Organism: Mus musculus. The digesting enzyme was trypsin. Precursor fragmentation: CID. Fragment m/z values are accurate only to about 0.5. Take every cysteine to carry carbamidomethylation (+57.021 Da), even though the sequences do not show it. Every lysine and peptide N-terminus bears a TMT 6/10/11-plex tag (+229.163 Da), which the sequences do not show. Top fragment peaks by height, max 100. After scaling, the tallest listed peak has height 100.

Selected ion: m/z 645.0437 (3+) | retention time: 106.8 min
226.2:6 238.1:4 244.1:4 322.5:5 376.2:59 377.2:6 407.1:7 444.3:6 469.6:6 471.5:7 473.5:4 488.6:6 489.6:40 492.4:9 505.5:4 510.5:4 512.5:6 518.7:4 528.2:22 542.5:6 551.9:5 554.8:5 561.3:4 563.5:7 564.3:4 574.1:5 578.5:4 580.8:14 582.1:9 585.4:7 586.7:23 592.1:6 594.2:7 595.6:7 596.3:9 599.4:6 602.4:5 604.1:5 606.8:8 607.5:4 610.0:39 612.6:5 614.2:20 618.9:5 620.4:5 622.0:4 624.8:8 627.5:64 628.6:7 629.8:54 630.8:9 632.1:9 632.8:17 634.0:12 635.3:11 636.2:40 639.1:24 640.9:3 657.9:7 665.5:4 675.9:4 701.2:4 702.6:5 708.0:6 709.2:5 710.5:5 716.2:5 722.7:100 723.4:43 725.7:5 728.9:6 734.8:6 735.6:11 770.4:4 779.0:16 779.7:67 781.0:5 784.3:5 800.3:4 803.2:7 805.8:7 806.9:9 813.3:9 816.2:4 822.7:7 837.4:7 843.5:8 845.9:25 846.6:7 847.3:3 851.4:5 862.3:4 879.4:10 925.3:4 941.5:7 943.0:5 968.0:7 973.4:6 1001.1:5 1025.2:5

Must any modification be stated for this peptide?
Modifications to report: none.

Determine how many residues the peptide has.
The peptide is 12 residues long.

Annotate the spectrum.
376.2 (y1), 377.2 (y1 M+1), 489.6 (y2), 528.2 (b7(2+)), 610.0 (y8(2+)), 636.2 (y3), 639.1 (precursor-H2O(3+)), 722.7 (b10(2+)), 779.7 (b11(2+)), 813.3 (b5), 879.4 (y5), 941.5 (b6)

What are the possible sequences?
QQEVVQIDQFLK
How sure: 98%

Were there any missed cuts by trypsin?
Zero.

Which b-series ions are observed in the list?
b5, b6, b7, b10 and b11.